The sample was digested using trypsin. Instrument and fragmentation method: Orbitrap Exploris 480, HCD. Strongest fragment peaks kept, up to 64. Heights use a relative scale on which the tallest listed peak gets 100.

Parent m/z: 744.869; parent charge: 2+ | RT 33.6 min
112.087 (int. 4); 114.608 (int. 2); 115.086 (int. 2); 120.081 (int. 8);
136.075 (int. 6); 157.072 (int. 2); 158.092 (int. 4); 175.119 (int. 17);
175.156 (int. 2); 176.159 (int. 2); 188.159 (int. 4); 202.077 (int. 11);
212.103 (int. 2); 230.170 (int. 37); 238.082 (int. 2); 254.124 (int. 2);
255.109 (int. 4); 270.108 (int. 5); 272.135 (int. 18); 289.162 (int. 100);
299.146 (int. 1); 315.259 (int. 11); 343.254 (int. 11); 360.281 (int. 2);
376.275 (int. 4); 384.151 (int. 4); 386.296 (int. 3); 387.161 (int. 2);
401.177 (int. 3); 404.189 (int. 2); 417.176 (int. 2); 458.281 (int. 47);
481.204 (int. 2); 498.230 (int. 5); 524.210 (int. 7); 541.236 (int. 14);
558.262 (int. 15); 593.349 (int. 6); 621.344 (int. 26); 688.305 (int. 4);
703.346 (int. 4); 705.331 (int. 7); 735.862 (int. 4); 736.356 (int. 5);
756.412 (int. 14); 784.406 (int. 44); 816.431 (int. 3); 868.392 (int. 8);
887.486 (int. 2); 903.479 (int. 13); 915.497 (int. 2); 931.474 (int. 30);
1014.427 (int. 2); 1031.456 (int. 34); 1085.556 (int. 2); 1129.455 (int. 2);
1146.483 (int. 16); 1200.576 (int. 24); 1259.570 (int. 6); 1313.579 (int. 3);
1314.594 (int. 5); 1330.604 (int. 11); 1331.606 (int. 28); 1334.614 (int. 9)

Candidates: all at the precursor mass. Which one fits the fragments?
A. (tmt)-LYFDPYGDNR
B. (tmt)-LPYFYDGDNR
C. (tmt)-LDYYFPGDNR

(C)
The b and y ions that match come to 8 for A, 8 for B and 15 for C.

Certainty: 0.99
Marked peaks: [(112.087, "imm. R-NH3"), (120.081, "imm. F"), (136.075, "imm. Y"), (158.092, "y1-NH3"), (175.119, "y1"), (230.170, "tag ion"), (270.108, "internal-PGD"), (272.135, "y2-NH3"), (289.162, "y2"), (315.259, "a1"), (343.254, "b1"), (384.151, "internal-PGDN"), (387.161, "y3-NH3"), (404.189, "y3"), (417.176, "internal-FPGD"), (458.281, "b2"), (541.236, "y5-NH3"), (558.262, "y5"), (593.349, "a3"), (621.344, "b3"), (688.305, "y6-NH3"), (705.331, "y6"), (735.862, "precursor-H2O(2+)"), (736.356, "precursor-NH3(2+)"), (756.412, "a4"), (784.406, "b4"), (868.392, "y7"), (903.479, "a5"), (931.474, "b5"), (1014.427, "y8-NH3"), (1031.456, "y8"), (1085.556, "b7"), (1129.455, "y9-NH3"), (1146.483, "y9"), (1200.576, "b8")]